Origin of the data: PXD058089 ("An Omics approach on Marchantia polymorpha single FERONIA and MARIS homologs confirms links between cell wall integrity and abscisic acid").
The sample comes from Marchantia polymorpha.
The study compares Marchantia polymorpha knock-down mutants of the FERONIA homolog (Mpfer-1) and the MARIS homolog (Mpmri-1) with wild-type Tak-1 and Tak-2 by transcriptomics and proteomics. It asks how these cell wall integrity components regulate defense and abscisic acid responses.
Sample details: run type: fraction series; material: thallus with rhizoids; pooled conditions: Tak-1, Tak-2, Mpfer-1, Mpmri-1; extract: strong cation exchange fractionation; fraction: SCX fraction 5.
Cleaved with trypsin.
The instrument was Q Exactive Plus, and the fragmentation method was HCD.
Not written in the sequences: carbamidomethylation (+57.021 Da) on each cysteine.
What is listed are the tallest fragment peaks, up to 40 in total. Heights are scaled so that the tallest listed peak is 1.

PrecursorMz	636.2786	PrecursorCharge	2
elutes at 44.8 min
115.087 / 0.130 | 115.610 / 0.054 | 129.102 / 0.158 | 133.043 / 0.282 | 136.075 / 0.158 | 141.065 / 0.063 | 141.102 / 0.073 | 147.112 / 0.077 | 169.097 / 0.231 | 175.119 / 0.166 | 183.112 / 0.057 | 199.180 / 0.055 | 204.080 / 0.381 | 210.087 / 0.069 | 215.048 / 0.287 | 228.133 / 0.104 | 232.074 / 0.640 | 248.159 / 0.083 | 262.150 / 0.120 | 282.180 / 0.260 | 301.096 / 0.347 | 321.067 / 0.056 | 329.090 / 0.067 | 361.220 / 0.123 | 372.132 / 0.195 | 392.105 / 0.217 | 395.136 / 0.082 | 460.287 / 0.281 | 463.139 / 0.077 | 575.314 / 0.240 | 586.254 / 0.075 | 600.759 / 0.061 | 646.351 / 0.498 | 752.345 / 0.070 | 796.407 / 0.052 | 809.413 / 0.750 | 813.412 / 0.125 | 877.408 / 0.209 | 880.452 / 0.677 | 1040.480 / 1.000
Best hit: ACCAYADVVSR
Estimated probability: 99%
Formula: C51H82N16O18S2
Calculated monoisotopic mass: 1270.5434 Da
Mass error: -0.6 ppm
Intensity explained: 67%
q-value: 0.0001
Order taken from the database: none
Matched peaks:
Imm-C(cam) 133.043
Imm-Y 136.075
y_1 175.119
a_2 204.080
b_2 232.074
y_2 262.150
CC internal 321.067
y_3 361.220
b_3 392.105
CAY internal 395.136
y_4 460.287
b_4 463.139
y_5 575.314
y_10 2+ 600.759
y_6 646.351
y_7 809.413
y_8 880.452
y_9 1040.480